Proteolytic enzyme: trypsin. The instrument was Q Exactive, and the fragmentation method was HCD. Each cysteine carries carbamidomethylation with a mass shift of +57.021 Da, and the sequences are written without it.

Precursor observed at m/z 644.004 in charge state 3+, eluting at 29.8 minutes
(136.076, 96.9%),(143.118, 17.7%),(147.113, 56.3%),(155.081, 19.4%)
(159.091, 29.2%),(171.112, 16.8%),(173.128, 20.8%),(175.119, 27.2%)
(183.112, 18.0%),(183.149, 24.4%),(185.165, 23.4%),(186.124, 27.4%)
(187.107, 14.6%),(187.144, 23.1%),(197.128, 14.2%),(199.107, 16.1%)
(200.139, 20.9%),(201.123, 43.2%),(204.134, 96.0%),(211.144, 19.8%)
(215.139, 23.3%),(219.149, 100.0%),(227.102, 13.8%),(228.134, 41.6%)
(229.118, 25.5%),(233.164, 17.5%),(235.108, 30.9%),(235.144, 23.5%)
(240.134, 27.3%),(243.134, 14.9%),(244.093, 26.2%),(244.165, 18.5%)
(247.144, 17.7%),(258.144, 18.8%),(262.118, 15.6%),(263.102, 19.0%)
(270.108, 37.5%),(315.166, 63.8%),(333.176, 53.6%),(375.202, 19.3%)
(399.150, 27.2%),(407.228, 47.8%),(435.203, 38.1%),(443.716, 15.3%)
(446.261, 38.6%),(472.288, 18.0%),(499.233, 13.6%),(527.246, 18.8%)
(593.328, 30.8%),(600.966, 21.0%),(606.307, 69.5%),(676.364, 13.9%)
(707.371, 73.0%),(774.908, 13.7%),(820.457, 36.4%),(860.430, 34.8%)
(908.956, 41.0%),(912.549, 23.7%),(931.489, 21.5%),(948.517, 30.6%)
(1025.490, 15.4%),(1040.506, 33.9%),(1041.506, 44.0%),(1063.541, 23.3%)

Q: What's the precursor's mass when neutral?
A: Neutral mass = 3 × (m/z − 1.00728) = 1928.990 Da.

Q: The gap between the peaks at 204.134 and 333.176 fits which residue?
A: The two peaks differ by 129.042; this matches glutamate (E), residue mass 129.043.

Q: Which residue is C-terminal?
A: Lysine (K)

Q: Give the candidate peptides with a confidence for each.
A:
- IPGDEKNLDQLNFLEGK: 99%

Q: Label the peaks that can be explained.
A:
* 147.113 = y1
* 183.149 = a2
* 186.124 = y2-18
* 187.107 = y2-17
* 204.134 = y2
* 211.144 = b2
* 270.108 = internal PGD
* 315.166 = y3-18
* 333.176 = y3
* 375.202 = internal LNF
* 399.150 = internal PGDE
* 446.261 = y4
* 527.246 = internal PGDEK
* 593.328 = y5
* 606.307 = y16^3+
* 707.371 = y6
* 820.457 = y7
* 860.430 = y15^2+
* 908.956 = y16^2+
* 931.489 = y8-17
* 948.517 = y8
* 1063.541 = y9